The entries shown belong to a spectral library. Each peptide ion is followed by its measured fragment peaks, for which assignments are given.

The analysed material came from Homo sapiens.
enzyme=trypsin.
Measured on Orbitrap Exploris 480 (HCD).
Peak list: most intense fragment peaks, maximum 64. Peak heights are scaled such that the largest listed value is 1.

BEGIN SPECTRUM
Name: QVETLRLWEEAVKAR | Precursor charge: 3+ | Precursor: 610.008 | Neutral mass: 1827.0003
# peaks
mz 120.08 intensity 0.197, mz 129.07 intensity 0.122, mz 129.10 intensity 0.221, mz 130.06 intensity 0.098, mz 136.08 intensity 1.000, mz 141.10 intensity 0.074
mz 143.08 intensity 0.063, mz 147.11 intensity 0.061, mz 159.09 intensity 0.209 immonium W, mz 169.10 intensity 0.070, mz 175.12 intensity 0.272 y1, mz 182.13 intensity 0.270
mz 183.11 intensity 0.394, mz 200.14 intensity 0.290 a2, mz 201.12 intensity 0.203, mz 210.12 intensity 0.076 b2-H2O, mz 211.11 intensity 0.069 b2-NH3, mz 213.09 intensity 0.075
mz 223.11 intensity 0.132, mz 228.13 intensity 0.076 b2, mz 228.47 intensity 0.112, mz 244.09 intensity 0.058, mz 249.16 intensity 0.269, mz 267.12 intensity 0.083
mz 283.14 intensity 0.105, mz 288.20 intensity 0.187, mz 306.14 intensity 0.068, mz 328.20 intensity 0.064 y6-H2O++, mz 355.07 intensity 0.060, mz 374.25 intensity 0.128 y3
mz 473.32 intensity 0.116 y4, mz 544.35 intensity 0.184 y5, mz 597.30 intensity 0.208, mz 598.33 intensity 0.113, mz 604.00 intensity 0.660 precursor-H2O+++, mz 604.34 intensity 0.856 precursor-NH3+++
mz 629.36 intensity 0.059 y10++, mz 629.85 intensity 0.063 y10++ isotope, mz 642.34 intensity 0.068, mz 673.40 intensity 0.174 y6, mz 685.90 intensity 0.124 y11++, mz 710.38 intensity 0.122 b6-NH3
mz 712.33 intensity 0.080, mz 719.87 intensity 0.070, mz 736.42 intensity 0.347 y12++, mz 767.39 intensity 0.273, mz 791.93 intensity 0.110 b13++, mz 792.43 intensity 0.179 y13-NH3++
mz 800.08 intensity 0.117, mz 800.94 intensity 0.812 y13++, mz 823.46 intensity 0.089 b7-NH3, mz 825.42 intensity 0.073, mz 850.48 intensity 0.121 y14++, mz 854.44 intensity 0.064
mz 854.76 intensity 0.111, mz 898.11 intensity 0.074, mz 912.45 intensity 0.204, mz 914.46 intensity 0.180, mz 988.52 intensity 0.085 y8, mz 1009.54 intensity 0.091 b8-NH3
mz 1025.53 intensity 0.091, mz 1138.58 intensity 0.076 b9-NH3, mz 1183.59 intensity 0.086, mz 1270.63 intensity 0.106
END SPECTRUM
Estimated probability: 0.99

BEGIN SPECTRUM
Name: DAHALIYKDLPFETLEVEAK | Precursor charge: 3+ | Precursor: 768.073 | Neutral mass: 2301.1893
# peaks
mz 120.08 intensity 0.905 immonium F, mz 129.10 intensity 1.000 y1-H2O, mz 130.09 intensity 0.133 y1-NH3, mz 136.08 intensity 0.373 immonium Y, mz 147.11 intensity 0.254 y1, mz 175.12 intensity 0.084
mz 185.09 intensity 0.104, mz 200.14 intensity 0.104 y2-H2O, mz 201.12 intensity 0.168 y2-NH3, mz 209.10 intensity 0.151 internal AH, mz 213.09 intensity 0.143, mz 217.13 intensity 0.227 internal PF-CO
mz 218.15 intensity 0.286 y2, mz 226.15 intensity 0.150, mz 228.48 intensity 0.081, mz 229.12 intensity 0.083 internal DL, mz 233.16 intensity 0.721, mz 244.16 intensity 0.245
mz 245.13 intensity 0.144 internal PF, mz 261.16 intensity 0.126, mz 292.17 intensity 0.219 internal YK, mz 306.12 intensity 0.120 b3-H2O, mz 324.13 intensity 0.540 b3, mz 328.11 intensity 0.531
mz 329.18 intensity 0.108 y3-H2O, mz 347.19 intensity 0.119 y3, mz 372.26 intensity 0.098, mz 374.17 intensity 0.148 internal PFE, mz 395.17 intensity 0.446 b4, mz 413.20 intensity 0.187
mz 421.23 intensity 0.091, mz 441.19 intensity 0.151, mz 446.26 intensity 0.149 y4, mz 505.26 intensity 0.090 b9-H2O++, mz 508.25 intensity 0.457 b5, mz 511.29 intensity 0.085
mz 514.26 intensity 0.302 b9++, mz 520.28 intensity 0.150 internal IYKD, mz 575.30 intensity 0.140 y5, mz 581.80 intensity 0.238 y10++, mz 606.36 intensity 0.137, mz 621.33 intensity 0.383 b6
mz 633.36 intensity 0.126, mz 688.38 intensity 0.120 y6, mz 694.79 intensity 0.080, mz 704.39 intensity 0.091, mz 707.41 intensity 0.265, mz 717.34 intensity 0.166 internal PFETLE
mz 784.40 intensity 0.179 b7, mz 789.43 intensity 0.217 y7, mz 816.41 intensity 0.084, mz 817.47 intensity 0.089, mz 820.50 intensity 0.086, mz 918.48 intensity 0.295 y8
mz 919.50 intensity 0.128, mz 934.54 intensity 0.135, mz 945.46 intensity 0.104, mz 1009.52 intensity 0.101 b9-H2O, mz 1027.52 intensity 0.190 b9, mz 1065.55 intensity 0.312 y9
mz 1140.60 intensity 0.122 b10, mz 1162.60 intensity 0.723 y10, mz 1184.58 intensity 0.089, mz 1390.70 intensity 0.132 y12
END SPECTRUM
Estimated probability: 0.99